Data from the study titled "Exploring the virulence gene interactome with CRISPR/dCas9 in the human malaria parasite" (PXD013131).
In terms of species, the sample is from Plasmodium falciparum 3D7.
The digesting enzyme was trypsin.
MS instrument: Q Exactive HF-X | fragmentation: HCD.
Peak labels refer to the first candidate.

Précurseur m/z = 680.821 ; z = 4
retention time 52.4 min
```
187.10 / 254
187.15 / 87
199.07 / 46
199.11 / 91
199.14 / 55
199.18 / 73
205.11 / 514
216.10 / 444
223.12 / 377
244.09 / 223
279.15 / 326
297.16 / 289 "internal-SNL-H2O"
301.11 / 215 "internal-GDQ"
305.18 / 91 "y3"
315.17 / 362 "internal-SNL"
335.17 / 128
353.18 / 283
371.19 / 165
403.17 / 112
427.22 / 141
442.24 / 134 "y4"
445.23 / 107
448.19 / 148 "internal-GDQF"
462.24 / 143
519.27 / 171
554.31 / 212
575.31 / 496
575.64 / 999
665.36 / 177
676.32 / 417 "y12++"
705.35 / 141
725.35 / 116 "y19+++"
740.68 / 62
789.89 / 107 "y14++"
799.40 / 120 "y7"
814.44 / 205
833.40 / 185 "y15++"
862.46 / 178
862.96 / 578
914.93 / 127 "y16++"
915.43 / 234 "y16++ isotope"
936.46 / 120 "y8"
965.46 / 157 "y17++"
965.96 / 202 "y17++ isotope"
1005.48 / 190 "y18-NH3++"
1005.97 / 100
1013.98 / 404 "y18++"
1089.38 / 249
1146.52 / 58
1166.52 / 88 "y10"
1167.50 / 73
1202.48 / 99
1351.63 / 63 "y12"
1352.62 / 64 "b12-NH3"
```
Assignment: VGDQFFPTYSNLGKDDHDLEHSAK, probability 99%
Formula: C120H174N32O41 | Explained intensity: 34% | Bonds covered: 12 of 23 | Source protein: Merozoite surface protein MSA180 (PF3D7_1014100, Q8IJQ4) | Organism: Plasmodium falciparum